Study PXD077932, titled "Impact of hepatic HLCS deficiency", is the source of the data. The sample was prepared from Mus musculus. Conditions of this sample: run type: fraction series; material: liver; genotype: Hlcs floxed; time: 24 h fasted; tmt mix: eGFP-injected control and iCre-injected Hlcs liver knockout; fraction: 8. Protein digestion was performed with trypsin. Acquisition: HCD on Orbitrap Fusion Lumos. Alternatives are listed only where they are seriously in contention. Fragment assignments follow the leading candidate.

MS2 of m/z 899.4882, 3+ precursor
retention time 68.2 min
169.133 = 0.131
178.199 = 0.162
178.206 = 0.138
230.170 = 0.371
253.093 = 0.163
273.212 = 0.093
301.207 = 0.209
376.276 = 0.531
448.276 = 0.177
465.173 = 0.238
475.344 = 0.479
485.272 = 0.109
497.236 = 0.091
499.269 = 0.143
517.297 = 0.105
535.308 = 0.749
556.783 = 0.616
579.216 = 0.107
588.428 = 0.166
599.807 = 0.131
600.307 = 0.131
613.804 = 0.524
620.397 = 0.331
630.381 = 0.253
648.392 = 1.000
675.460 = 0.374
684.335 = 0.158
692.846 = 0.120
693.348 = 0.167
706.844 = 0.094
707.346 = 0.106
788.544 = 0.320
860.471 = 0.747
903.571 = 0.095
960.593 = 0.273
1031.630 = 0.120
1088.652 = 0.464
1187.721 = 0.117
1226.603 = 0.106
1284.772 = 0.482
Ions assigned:
  230.170 whole tag
  376.276 y1
  1187.721 y7
  1226.603 b11
  1284.772 y8
Ranking:
1) (+229.16)-GDAGELGLP(+15.99)GNEGPPGQK(+229.16)GDK(+229.16) (30%)
2) something else (70%)
Measured neutral mass: 2695.443 Da